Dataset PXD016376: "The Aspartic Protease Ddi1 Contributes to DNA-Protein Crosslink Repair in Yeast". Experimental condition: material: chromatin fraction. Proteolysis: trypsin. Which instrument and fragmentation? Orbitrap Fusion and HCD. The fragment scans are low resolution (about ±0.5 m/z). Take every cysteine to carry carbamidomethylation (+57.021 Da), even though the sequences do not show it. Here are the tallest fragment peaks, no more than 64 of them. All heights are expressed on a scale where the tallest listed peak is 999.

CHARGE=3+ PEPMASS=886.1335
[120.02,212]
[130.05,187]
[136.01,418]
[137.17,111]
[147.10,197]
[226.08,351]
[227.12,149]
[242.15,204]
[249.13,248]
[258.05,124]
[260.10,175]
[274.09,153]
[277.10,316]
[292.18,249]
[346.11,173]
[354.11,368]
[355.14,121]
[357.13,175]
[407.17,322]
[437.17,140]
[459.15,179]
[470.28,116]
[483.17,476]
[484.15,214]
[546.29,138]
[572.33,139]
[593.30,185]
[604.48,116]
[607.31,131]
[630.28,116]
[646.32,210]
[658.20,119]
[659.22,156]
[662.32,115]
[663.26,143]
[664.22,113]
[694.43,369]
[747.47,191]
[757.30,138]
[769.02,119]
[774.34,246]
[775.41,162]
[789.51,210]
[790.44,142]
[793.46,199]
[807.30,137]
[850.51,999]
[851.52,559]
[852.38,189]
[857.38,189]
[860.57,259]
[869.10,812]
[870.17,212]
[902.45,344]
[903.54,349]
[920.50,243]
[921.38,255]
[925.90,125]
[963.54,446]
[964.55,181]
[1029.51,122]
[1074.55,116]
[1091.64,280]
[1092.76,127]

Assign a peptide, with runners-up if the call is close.
YILQDSSIPQQEYQLGVTSVFIK 0.99

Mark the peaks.
850.51: y8, 869.10: y15^2, 851.52: y8 isotope, 963.54: y9, 136.01: imm. Y, 694.43: y6, 902.45: b8-18, 407.17: y3, 277.10: b2, 1091.64: y10, 249.13: a2, 774.34: b13-18^2, 920.50: b8, 120.02: imm. F, 242.15: y2-18, 793.46: y7, 147.10: y1, 130.05: y1-17, 593.30: y5, 964.55: y9 isotope, 260.10: y2, 546.29: y10^2, 807.30: b7, 1092.76: y10 isotope

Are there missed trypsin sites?
Count: 0.

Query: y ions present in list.
y1, y2, y3, y5, y6, y7, y8, y9, y10 and y15.

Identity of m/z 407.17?
That's y3 at m/z 407.17, in other words the last 3 residues (FIK), charge 1+.